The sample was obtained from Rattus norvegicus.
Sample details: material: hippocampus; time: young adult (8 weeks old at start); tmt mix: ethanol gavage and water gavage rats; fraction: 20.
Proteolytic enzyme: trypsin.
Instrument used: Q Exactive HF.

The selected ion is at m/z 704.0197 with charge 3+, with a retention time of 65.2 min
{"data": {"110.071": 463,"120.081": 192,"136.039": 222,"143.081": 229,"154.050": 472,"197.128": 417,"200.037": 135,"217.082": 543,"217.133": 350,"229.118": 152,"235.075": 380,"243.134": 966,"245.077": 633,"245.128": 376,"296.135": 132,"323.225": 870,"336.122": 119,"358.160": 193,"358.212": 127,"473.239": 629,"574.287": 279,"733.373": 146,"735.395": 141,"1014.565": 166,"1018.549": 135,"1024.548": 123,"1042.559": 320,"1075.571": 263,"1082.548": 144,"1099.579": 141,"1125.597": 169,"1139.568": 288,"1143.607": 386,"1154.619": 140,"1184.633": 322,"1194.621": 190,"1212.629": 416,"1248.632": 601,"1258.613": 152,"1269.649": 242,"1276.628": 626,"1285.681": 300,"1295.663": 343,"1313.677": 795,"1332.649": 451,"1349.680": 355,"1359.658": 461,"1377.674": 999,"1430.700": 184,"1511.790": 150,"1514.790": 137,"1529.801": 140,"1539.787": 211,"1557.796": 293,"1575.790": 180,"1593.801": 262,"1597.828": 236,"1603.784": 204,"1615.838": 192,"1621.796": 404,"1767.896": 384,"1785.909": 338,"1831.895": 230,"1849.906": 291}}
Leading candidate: [TMTpro]-SM[Oxidation]TASGNLGHTPFLDEL
Chance of being right: 0.90
PTMs: a TMTpro tag on the N-terminus and oxidation on M2
Share of listed intensity explained: 49%
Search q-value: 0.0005
Taxon: Rattus norvegicus
Measured neutral mass: 2109.037 Da
Identified fragments: b11 1377.674, y2-H2O 243.134, b11-CH4SO 1313.677, int. PFLD 473.239, b10 1276.628, a10 1248.632, Imm-H 110.071, b11-H2O 1359.658, b10-CH4SO 1212.629, b13 1621.796, a11 1349.680, b15-CH4SO 1785.909, b13-CH4SO 1557.796, b15 1849.906, b9 1139.568, b9-CH4SO 1075.571, a13 1593.801, b15-H2O 1831.895, b13-H2O 1603.784, y3-H2O 358.160, Imm-F 120.081, b10-H2O 1258.613, y6 733.373, b8 1082.548, b8-CH4SO 1018.549, int. GHT 296.135, int. PFL 358.212